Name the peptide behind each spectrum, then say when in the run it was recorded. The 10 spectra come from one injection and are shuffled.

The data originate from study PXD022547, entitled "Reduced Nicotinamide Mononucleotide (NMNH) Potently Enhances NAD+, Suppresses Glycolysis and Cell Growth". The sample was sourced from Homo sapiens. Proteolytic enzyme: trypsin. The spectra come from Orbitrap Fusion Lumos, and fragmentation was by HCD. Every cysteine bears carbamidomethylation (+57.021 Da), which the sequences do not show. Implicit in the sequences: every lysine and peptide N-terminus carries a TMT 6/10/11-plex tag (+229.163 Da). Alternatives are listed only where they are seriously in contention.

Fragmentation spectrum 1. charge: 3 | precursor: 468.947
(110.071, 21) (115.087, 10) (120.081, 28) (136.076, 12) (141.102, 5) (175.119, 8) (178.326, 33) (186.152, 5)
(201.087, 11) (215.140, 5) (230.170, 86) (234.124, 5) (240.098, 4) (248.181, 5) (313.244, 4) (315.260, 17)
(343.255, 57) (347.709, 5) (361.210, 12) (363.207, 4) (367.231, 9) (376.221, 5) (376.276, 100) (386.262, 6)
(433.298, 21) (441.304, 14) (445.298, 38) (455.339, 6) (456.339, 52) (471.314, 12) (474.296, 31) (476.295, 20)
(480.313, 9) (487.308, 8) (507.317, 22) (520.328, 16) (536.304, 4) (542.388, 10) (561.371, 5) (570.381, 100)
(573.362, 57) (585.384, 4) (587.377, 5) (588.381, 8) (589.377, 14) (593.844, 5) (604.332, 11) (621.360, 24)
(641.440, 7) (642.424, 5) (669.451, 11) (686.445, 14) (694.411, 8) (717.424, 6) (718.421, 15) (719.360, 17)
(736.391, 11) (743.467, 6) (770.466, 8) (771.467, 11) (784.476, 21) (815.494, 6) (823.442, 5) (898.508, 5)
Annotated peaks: 376.276 = y1 +K; 507.317 = y2 +M; 621.360 = y3 +N; 736.391 = y4 +D; 343.255 = b1 +I; 456.339 = b2 +L; 570.381 = b3 +N; 669.451 = b4 +V; 784.476 = b5 +D; 604.332 = y3-NH3; 719.360 = y4-NH3; 315.260 = a1; 542.388 = a3; 230.170 = whole tag
Likeliest peptide: ILNVDNMK - confident, 99%
Elution time: 57.6 minutes

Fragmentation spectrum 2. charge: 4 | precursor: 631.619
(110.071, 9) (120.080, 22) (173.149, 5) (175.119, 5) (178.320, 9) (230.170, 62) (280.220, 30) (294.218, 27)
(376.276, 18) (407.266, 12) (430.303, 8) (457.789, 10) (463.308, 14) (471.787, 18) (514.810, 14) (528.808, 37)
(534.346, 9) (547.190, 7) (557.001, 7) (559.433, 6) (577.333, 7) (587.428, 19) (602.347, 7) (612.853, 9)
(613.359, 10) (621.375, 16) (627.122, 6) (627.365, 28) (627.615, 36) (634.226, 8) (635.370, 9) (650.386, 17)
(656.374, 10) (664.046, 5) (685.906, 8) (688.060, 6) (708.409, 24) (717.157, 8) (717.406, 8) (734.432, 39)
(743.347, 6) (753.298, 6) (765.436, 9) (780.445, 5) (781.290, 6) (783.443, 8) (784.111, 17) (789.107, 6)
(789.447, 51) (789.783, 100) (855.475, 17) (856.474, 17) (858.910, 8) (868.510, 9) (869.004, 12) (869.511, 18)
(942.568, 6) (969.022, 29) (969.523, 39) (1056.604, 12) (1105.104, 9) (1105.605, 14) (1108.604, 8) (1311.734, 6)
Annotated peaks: 376.276 = y1 +K; 463.308 = y2 +S; 534.346 = y3 +A; 621.375 = y4 +S; 708.409 = y5 +S; 855.475 = y6 +F; 650.386 = y8++ +SK; 685.906 = y9++ +A; 734.432 = y10++ +P; 969.022 = y14++; 587.428 = b1 +K; 294.218 = b1++; 407.266 = b3++ +PE; 942.568 = b4 +E; 471.787 = b4++; 1056.604 = b5 +N; 528.808 = b5++; 577.333 = b6++ +P; 612.853 = b7++ +A; 1311.734 = b8 +S; 656.374 = b8++; 557.001 = b9+++ +K; 664.046 = b12+++ +FSS; 559.433 = a1; 627.122 = parent-H2O++++; 627.365 = parent-NH3++++; 120.080 = imm F; 230.170 = whole tag; 613.359 = b7++ M+1; 627.615 = parent-NH3++++ M+1; 856.474 = y6 M+1; 969.523 = y14++ M+1
Likeliest peptide: KPEENPASKFSSASK - confident, 99%
Elution time: 39.5 minutes

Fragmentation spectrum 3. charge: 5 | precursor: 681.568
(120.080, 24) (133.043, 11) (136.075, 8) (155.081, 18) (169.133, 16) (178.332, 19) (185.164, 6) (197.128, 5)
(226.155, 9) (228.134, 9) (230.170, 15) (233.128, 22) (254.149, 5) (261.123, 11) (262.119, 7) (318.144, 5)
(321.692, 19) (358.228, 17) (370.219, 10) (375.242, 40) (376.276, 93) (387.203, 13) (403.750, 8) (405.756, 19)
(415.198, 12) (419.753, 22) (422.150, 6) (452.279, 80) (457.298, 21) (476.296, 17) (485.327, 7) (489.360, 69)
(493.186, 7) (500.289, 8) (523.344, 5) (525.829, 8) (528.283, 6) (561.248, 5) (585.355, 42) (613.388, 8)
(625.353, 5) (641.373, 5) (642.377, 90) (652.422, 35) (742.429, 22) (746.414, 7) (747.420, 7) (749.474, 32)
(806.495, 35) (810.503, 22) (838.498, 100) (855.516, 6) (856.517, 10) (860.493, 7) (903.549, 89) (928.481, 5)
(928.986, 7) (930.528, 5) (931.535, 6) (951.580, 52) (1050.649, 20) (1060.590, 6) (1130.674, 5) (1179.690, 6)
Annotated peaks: 376.276 = y1 +K; 489.360 = y2 +I; 652.422 = y3 +Y; 749.474 = y4 +P; 375.242 = y4++; 806.495 = y5 +G; 403.750 = y5++; 903.549 = y6 +P; 452.279 = y6++; 1130.674 = y9 +GGL; 358.228 = b1 +Q; 457.298 = b2 +V; 585.355 = b3 +Q; 642.377 = b4 +G; 838.498 = b6 +PV; 951.580 = b7 +L; 1050.649 = b8 +V; 1179.690 = b9 +E; 625.353 = b4-NH3; 810.503 = a6; 155.081 = GP internal; 169.133 = PV-CO internal; 197.128 = PV internal; 228.134 = VQ internal; 233.128 = PY-CO internal; 254.149 = GPV internal; 261.123 = PY internal; 262.119 = FN internal; 318.144 = GPY internal; 415.198 = PGPY internal; 422.150 = CFN internal; 493.186 = CFNA internal; 528.283 = PGPYI internal; 120.080 = imm F; 133.043 = imm C(cam); 136.075 = imm Y; 230.170 = whole tag
Likeliest peptide: QVQGPVLVEDTCLCFNALGGLPGPYIK - confident, 99%
Elution time: 103.9 minutes

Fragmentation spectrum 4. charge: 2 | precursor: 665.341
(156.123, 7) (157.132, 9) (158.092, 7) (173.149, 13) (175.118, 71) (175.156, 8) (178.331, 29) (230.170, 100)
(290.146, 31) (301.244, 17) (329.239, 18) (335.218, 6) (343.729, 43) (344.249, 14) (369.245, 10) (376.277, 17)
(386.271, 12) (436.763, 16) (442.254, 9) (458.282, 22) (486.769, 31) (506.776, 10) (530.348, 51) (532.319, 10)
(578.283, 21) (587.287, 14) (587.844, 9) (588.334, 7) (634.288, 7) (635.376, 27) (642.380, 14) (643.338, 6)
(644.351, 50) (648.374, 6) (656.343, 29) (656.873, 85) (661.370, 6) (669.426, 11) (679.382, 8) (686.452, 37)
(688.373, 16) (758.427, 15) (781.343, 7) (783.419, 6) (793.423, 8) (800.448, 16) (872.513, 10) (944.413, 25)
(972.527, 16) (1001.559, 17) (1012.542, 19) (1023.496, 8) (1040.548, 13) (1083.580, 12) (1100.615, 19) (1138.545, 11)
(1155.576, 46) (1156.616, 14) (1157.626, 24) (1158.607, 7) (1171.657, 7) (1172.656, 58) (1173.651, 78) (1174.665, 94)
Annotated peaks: 175.118 = y1 +R; 290.146 = y2 +D; 634.288 = y6; 781.343 = y7 +F; 944.413 = y8 +Y; 386.271 = b1 +R; 1040.548 = b7; 1155.576 = b8 +D; 578.283 = b8++; 158.092 = y1-NH3; 532.319 = b2-NH3; 679.382 = b3-NH3; 793.423 = b5-NH3; 1023.496 = b7-NH3; 1138.545 = b8-NH3; 1012.542 = a7; 656.343 = parent-H2O++; 230.170 = whole tag
Likeliest peptide: RYFGGTEDR - confident, 98%
Likely interfering peptide: VEADRPGK/2 at m/z 665.40, with 376.277 = y1; 458.282 = b2; 530.348 = y3; 686.452 = y4; 800.448 = b5; 872.513 = y6; 1001.559 = y7
Elution time: 24.2 minutes

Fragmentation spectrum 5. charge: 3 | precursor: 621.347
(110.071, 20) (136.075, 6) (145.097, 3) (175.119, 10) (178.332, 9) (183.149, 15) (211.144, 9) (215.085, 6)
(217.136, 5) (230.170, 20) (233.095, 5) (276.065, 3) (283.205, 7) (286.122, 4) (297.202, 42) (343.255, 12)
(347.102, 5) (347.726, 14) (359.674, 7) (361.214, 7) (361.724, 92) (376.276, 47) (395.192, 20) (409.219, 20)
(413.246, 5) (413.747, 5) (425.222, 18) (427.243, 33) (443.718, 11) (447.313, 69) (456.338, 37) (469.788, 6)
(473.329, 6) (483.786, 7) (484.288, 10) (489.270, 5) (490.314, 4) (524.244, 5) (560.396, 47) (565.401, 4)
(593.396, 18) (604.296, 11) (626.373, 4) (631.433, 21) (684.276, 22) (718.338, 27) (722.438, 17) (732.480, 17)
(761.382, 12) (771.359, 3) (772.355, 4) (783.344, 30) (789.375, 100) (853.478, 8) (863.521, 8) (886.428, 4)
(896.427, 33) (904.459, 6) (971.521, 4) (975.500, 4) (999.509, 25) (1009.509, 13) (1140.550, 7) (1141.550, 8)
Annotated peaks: 376.276 = y1 +K; 447.313 = y2 +A; 560.396 = y3 +L; 631.433 = y4 +A; 732.480 = y5 +T; 863.521 = y6 +M; 361.214 = b1 +M; 489.270 = b2 +Q; 604.296 = b3 +D; 718.338 = b4 +N; 789.375 = b5 +A; 886.428 = b6 +P; 999.509 = b7 +L; 771.359 = b5-H2O; 772.355 = b5-NH3; 761.382 = a5; 971.521 = a7; 230.170 = whole tag
Likeliest peptide: MQDNAPLMTALAK - confident, 99%
Likely interfering peptide: LLHEMILVCDAYR/3 at m/z 621.33, with 175.119 = y1; 409.219 = y3; 456.338 = b2; 524.244 = y4; 593.396 = b3; 684.276 = y5; 722.438 = b4; 783.344 = y6; 853.478 = b5; 896.427 = y7; 1009.509 = y8; 1140.550 = y9
Elution time: 70.7 minutes

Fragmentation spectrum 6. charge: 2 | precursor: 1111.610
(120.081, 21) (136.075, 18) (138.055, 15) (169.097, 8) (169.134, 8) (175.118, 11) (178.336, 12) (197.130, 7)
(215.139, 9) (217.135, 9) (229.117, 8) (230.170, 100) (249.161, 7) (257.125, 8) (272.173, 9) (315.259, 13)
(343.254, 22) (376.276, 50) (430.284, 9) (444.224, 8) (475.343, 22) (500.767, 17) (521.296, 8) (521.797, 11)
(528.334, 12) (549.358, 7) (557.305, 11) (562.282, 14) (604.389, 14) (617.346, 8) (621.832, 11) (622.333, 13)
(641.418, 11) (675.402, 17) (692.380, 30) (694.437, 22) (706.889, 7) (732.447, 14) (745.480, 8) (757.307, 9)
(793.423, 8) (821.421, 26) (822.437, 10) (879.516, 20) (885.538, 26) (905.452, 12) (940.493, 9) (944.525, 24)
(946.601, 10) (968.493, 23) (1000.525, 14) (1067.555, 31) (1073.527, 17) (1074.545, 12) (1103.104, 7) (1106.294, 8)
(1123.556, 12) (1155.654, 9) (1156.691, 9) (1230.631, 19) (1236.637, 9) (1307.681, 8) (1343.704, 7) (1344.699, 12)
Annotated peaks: 376.276 = y1 +K; 475.343 = y2 +V; 604.389 = y3 +E; 732.447 = y4 +Q; 879.516 = y5 +F; 1155.654 = y7 +YI; 940.493 = y13++; 343.254 = b1 +I; 430.284 = b2 +S; 692.380 = b4 +FD; 821.421 = b5 +E; 968.493 = b6 +F; 1067.555 = b7 +V; 1230.631 = b8 +Y; 1343.704 = b9 +I; 315.259 = a1; 549.358 = a3; 1103.104 = parent-NH3++; 120.081 = imm F; 136.075 = imm Y; 230.170 = whole tag; 1344.699 = b9 M+1
Likeliest peptide: ISFDEFVYIFQEVK - confident, 99%
Elution time: 107.4 minutes

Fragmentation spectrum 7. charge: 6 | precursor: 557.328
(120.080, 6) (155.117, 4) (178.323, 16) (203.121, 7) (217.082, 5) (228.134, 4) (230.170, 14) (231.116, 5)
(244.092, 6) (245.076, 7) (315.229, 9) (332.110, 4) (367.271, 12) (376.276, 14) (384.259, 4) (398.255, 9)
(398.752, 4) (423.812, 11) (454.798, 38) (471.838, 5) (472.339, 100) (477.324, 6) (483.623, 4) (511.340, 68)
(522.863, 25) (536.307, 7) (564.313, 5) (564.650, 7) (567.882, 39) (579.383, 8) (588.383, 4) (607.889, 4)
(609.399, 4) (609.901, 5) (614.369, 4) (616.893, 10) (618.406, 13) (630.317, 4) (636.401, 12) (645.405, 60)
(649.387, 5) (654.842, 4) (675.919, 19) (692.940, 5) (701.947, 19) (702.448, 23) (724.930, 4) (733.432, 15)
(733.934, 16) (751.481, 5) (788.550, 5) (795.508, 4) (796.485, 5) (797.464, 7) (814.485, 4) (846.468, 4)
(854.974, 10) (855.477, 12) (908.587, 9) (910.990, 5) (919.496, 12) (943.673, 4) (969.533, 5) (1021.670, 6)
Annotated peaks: 376.276 = y1 +K; 367.271 = y2++ +K; 423.812 = y3++ +L; 943.673 = y4 +P; 472.339 = y4++; 315.229 = y4+++; 522.863 = y5++ +T; 588.383 = y6++ +M; 616.893 = y7++ +G; 645.405 = y8++ +G; 701.947 = y9++ +L; 751.481 = y10++ +V; 795.508 = b5; 398.255 = b5++; 908.587 = b6 +L; 454.798 = b6++; 1021.670 = b7 +L; 511.340 = b7++; 567.882 = b8++ +L; 618.406 = b9++ +T; 675.919 = b10++ +D; 733.432 = b11++ +D; 797.464 = b12++ +Q; 854.974 = b13++ +D; 919.496 = b14++ +E; 579.383 = y6-H2O++; 607.889 = y7-H2O++; 636.401 = y8-H2O++; 692.940 = y9-H2O++; 609.399 = b9-H2O++; 846.468 = b13-NH3++; 910.990 = b14-NH3++; 217.082 = TD internal; 228.134 = LGG internal; 244.092 = DQ internal; 245.076 = DE internal; 332.110 = TDD internal; 230.170 = whole tag; 609.901 = b9-H2O++ M+1; 702.448 = y9++ M+1; 733.934 = b11++ M+1; 855.477 = b13++ M+1
Likeliest peptide: RPNVVLLLTDDQDEVLGGMTPLKK - confident, 99%
Elution time: 83.9 minutes

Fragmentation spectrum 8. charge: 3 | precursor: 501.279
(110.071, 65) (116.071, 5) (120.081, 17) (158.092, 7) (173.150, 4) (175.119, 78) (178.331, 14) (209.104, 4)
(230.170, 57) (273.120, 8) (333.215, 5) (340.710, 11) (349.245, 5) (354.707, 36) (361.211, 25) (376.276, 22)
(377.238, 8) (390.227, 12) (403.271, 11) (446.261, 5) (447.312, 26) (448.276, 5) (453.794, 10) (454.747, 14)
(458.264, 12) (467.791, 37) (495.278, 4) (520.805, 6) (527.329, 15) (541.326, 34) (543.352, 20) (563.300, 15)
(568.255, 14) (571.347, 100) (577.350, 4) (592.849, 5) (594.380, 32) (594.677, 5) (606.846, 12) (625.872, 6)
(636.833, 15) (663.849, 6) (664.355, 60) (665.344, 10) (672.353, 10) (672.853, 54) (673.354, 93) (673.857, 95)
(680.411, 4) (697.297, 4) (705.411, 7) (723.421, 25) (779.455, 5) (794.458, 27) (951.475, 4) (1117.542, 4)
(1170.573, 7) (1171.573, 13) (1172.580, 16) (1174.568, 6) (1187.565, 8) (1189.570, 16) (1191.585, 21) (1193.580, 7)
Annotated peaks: 175.119 = y1 +R; 568.255 = y4 +FMD; 697.297 = y5 +E; 563.300 = y7++ +AK; 377.238 = b1 +F; 448.276 = b2 +A; 403.271 = b3++ +K; 467.791 = b4++ +E; 541.326 = b5++ +F; 606.846 = b6++ +M; 664.355 = b7++ +D; 158.092 = y1-NH3; 273.120 = y2-NH3; 349.245 = a1; 495.278 = parent-H2O+++; 705.411 = AKEF internal; 120.081 = imm F; 230.170 = whole tag
Likeliest peptide: FAKEFMDR - confident, 99%
Elution time: 46.1 minutes

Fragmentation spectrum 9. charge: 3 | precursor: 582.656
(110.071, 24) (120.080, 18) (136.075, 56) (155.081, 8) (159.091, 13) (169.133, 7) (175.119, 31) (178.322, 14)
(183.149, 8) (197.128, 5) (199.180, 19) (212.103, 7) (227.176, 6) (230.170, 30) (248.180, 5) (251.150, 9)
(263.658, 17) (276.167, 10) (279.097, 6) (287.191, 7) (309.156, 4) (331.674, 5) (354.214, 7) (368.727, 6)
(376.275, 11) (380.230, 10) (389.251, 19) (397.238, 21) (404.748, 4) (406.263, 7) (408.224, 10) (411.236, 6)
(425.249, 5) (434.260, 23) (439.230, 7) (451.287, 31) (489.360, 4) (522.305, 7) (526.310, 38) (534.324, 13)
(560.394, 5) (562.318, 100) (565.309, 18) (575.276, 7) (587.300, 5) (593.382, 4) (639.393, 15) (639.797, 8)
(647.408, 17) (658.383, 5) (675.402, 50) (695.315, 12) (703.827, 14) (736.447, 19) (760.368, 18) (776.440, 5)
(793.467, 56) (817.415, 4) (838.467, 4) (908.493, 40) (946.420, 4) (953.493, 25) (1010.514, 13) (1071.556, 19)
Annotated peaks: 175.119 = y1 +R; 276.167 = y2 +T; 389.251 = y3 +L; 526.310 = y4 +H; 263.658 = y4++; 639.393 = y5 +I; 736.447 = y6 +P; 368.727 = y6++; 793.467 = y7 +G; 397.238 = y7++; 908.493 = y8 +D; 1071.556 = y9 +Y; 287.191 = b1 +G; 434.260 = b2 +F; 562.318 = b3 +Q; 675.402 = b4 +I; 838.467 = b5 +Y; 953.493 = b6 +D; 1010.514 = b7 +G; 776.440 = y7-NH3; 406.263 = a2; 534.324 = a3; 647.408 = a4; 155.081 = GP internal; 251.150 = IH internal; 279.097 = YD internal; 110.071 = imm H; 120.080 = imm F; 136.075 = imm Y; 230.170 = whole tag
Likeliest peptide: GFQIYDGPIHLTR - confident, 99%
Elution time: 61.0 minutes

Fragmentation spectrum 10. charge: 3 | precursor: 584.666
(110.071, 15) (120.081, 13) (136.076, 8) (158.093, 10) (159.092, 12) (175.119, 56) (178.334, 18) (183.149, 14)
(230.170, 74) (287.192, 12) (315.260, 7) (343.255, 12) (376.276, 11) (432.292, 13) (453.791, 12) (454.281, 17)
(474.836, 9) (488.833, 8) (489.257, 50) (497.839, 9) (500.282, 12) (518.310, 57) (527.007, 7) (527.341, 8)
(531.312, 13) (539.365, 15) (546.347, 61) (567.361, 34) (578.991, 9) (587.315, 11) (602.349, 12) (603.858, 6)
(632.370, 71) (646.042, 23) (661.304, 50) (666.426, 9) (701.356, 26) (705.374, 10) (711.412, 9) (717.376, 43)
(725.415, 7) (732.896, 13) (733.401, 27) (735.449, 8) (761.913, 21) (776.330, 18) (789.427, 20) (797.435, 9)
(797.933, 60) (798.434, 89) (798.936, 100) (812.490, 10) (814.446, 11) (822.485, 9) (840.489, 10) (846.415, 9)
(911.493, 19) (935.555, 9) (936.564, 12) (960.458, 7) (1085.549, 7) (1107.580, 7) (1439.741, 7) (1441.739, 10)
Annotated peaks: 175.119 = y1 +R; 453.791 = y5++; 518.310 = y6++ +E; 733.401 = y10++; 287.192 = b1 +G; 531.312 = b3 +PF; 602.349 = b4 +A; 717.376 = b5 +D; 846.415 = b6 +E; 960.458 = b7 +N; 732.896 = b9++ +FK; 158.093 = y1-NH3; 578.991 = parent-NH3+++; 120.081 = imm F; 230.170 = whole tag
Likeliest peptide: GPFADENFKLR - confident, 99%
Elution time: 52.9 minutes